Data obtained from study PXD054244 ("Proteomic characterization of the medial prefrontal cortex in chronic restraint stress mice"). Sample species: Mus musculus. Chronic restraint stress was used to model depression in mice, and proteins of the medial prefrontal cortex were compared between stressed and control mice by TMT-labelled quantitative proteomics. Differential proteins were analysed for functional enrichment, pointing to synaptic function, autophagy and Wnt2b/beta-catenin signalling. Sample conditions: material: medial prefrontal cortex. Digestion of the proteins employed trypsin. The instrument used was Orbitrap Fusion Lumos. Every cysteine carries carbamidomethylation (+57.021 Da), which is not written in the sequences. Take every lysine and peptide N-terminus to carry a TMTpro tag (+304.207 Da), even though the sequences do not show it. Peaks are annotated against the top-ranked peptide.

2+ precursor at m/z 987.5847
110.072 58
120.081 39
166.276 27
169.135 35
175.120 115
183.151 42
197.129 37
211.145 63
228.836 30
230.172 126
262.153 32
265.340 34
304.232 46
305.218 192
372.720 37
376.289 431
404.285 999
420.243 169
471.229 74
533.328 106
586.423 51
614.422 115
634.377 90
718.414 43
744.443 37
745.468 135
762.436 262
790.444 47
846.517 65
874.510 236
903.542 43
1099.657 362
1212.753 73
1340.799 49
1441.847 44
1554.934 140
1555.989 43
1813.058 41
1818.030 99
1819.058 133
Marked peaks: 175.120 (y1+), 305.218 (intact tag), 420.243 (b1+), 533.328 (b2+), 634.377 (b3+), 762.436 (b4+), 790.444 (y7+), 1099.657 (y10+), 1340.799 (y12+), 1441.847 (y13+), 1554.934 (y14+)
First choice: DLTQLPVITSNTIVR
Conf.: 99%
Could also be: none in contention
Modified residues: only the fixed ones; Molecular formula: C81[13C]7H153N21[15N]2O27; Calculated monoisotopic mass: 1973.1482 Da; Error: +3.4 ppm; Intensity explained: 33%; Bonds covered: 7 of 14; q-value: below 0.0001; Protein match: SEC24 homolog B, COPII coat complex component (Sec24b, Q80ZX0); Residues: 573-587; Protein's organism: Mus musculus